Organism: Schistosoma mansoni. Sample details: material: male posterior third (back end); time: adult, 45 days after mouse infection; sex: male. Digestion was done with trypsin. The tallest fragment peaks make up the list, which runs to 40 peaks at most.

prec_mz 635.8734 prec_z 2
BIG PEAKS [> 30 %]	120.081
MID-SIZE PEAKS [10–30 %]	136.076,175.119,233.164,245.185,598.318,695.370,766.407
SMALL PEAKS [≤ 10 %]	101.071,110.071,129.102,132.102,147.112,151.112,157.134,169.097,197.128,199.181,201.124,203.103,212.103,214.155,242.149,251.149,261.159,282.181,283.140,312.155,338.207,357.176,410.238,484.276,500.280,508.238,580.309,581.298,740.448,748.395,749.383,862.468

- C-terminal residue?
  Leucine or isoleucine, i.e. L/I.

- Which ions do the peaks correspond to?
  y1 +I	132.102
y2 +L	245.185
b2 +QI	242.149
b4 +LE	484.276
b5 +N	598.318
b6 +P	695.370
b7 +A	766.407
b3-NH3	338.207
b5-H2O	580.309
b7-H2O	748.395
b7-NH3	749.383
b8-NH3	862.468
a1	101.071
a2	214.155
internal PA	169.097
internal NP	212.103
internal LF-CO	233.164
internal LF	261.159
internal PAL	282.181
internal NPA	283.140
internal LEN	357.176
immonium F	120.081

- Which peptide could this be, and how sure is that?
  QILENPALFLI 0.99